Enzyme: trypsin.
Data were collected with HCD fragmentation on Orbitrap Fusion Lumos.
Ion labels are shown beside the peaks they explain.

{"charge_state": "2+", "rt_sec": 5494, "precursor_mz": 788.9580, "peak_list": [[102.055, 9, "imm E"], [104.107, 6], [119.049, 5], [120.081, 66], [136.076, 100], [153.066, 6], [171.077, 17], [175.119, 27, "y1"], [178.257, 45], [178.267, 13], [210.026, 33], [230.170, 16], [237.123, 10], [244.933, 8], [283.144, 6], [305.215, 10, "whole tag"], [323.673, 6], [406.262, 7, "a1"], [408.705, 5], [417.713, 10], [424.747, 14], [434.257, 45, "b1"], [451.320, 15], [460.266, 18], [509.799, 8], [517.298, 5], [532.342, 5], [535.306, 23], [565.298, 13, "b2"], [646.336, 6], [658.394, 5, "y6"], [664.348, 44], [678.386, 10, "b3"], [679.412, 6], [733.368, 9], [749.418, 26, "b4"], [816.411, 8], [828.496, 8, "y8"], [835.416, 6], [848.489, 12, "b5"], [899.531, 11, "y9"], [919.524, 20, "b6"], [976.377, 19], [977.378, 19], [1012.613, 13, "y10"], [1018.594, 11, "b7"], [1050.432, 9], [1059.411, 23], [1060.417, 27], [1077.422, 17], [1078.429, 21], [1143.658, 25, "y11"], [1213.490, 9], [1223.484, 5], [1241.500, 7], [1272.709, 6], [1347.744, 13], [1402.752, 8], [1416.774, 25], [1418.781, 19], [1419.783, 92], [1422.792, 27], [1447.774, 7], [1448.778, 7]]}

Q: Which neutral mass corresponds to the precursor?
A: 1575.901 Da. Working: subtract the proton mass 1.00728 from the m/z, then multiply by 2.

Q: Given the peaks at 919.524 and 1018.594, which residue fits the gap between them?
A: The gap equals 99.070 and corresponds to valine (V), which has a residue mass of 99.068.

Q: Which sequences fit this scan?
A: (+304.21)-EMLAVAVLAAER
Chance of being right: 99%

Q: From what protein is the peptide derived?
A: Golgi-resident adenosine 3',5'-bisphosphate 3'-phosphatase (Bpnt2, Q80V26), residues 63 to 74.

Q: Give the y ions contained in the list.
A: y1, y6, y8, y9, y10 and y11.